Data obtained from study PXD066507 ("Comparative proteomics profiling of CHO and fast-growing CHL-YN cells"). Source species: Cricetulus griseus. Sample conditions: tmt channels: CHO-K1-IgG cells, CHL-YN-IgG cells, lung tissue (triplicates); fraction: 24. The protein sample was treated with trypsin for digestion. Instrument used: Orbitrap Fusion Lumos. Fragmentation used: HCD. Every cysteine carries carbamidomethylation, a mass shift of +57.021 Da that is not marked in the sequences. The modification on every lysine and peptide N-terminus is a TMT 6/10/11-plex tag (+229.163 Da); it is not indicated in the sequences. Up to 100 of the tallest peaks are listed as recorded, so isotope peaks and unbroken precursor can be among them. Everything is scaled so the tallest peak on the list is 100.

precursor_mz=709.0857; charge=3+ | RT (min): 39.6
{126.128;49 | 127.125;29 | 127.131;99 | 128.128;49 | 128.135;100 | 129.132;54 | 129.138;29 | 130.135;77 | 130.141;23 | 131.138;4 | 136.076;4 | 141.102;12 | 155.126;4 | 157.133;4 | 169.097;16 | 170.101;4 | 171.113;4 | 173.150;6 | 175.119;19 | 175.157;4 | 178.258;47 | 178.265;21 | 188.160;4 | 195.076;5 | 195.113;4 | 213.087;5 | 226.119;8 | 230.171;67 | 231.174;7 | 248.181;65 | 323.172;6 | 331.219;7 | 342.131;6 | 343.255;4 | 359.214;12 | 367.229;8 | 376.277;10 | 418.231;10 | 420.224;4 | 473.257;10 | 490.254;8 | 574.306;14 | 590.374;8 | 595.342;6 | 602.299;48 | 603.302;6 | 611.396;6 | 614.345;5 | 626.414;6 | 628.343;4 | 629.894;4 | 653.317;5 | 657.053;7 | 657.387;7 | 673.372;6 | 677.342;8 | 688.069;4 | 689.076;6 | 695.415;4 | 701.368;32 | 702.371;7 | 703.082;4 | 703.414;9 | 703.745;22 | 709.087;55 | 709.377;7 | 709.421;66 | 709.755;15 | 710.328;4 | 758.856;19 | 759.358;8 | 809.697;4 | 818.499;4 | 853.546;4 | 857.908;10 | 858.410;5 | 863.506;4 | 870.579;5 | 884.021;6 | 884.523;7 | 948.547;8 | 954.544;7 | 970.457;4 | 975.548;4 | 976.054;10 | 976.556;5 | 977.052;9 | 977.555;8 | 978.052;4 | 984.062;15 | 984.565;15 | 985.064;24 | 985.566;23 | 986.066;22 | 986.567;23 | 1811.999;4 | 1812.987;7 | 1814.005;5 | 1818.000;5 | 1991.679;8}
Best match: EMYSASKPLKGAR - 90%
Monoisotopic mass: 2124.2334 Da; Backbone bonds with an ion: 5 of 12; Protein: Adenosylhomocysteinase (Ahcy, G3HAN8); Position in protein: 37-49; Neutral mass: 2124.235 Da; Stretches of unproven order: S4-K7, P8-A12
Labelled peaks:
126.128 reporter ion
127.125 reporter ion
127.131 reporter ion
128.128 reporter ion
128.135 reporter ion
129.132 reporter ion
129.138 reporter ion
130.135 reporter ion
130.141 reporter ion
131.138 reporter ion
136.076 immonium Y
175.119 y1
230.171 cleaved tag
231.174 cleaved tag isotope
331.219 a1
359.214 b1
490.254 b2
628.343 b7^2
653.317 b3
703.082 p-H2O^3
703.414 p-NH3^3
703.745 p-NH3^3 isotope
709.087 p^3
709.421 p^3 isotope
709.755 p^3 2nd isotope
818.499 y11^2
853.546 y6-NH3
870.579 y6
884.021 y12^2
884.523 y12^2 isotope